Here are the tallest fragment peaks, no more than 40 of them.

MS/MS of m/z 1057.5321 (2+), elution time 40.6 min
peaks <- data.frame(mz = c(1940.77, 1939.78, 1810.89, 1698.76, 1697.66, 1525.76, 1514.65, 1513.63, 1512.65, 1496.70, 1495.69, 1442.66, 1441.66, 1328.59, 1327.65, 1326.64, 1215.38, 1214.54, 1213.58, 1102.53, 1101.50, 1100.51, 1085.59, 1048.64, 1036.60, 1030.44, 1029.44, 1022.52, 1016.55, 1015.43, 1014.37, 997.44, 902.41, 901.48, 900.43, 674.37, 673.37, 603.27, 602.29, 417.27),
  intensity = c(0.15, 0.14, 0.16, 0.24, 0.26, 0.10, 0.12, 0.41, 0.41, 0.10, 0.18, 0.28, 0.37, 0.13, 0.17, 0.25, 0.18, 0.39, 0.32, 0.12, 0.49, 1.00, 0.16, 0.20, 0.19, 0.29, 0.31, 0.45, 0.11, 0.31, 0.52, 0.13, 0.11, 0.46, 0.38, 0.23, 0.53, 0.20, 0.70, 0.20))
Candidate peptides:
1. NIDMDAQLIAENIAGQLER | confident
Intensity explained: 89% | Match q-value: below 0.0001 | Protein: Small ribosomal subunit protein uS3 (rpsC, A0A0U3E0D1) | Protein positions: 108-126 | Neutral mass: 2113.050 Da
Ions assigned: 417.27 is y(3)+, 602.29 is y(5)+, 603.27 is y(5)+ iso1, 673.37 is y(6)+, 674.37 is y(6)+ iso1, 900.43 is y(8)+, 901.48 is b(8)+, 902.41 is b(8)+ iso1, 997.44 is b(9)-NH3+, 1014.37 is b(9)+, 1015.43 is b(9)+ iso1, 1029.44 is y(9)+, 1048.64 is p-H2O++, 1085.59 is b(10)+, 1100.51 is y(10)+, 1101.50 is y(10)+ iso1, 1213.58 is y(11)+, 1214.54 is b(11)+, 1215.38 is b(11)+ iso1, 1326.64 is y(12)+, 1327.65 is y(12)+ iso1, 1328.59 is b(12)+, 1441.66 is b(13)+, 1442.66 is b(13)+ iso1, 1495.69 is b(14)-NH3+, 1496.70 is b(14)-NH3+ iso1, 1512.65 is b(14)+, 1513.63 is b(14)+ iso1, 1525.76 is y(14)+, 1697.66 is b(16)+, 1698.76 is b(16)+ iso1, 1810.89 is b(17)+, 1939.78 is b(18)+, 1940.77 is b(18)+ iso1

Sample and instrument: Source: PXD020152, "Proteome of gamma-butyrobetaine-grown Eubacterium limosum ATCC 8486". Species sampled: Eubacterium limosum. Experimental condition: strain: ATCC 8486; genome: CP019962.1; material: cells; treatment: gamma-butyrobetaine as growth substrate; dose: 50 mM; medium: defined anaerobic low salt medium. Cleavage enzyme: trypsin. The measurements were made on Orbitrap Fusion. The fragment scans are low resolution (about ±0.5 m/z).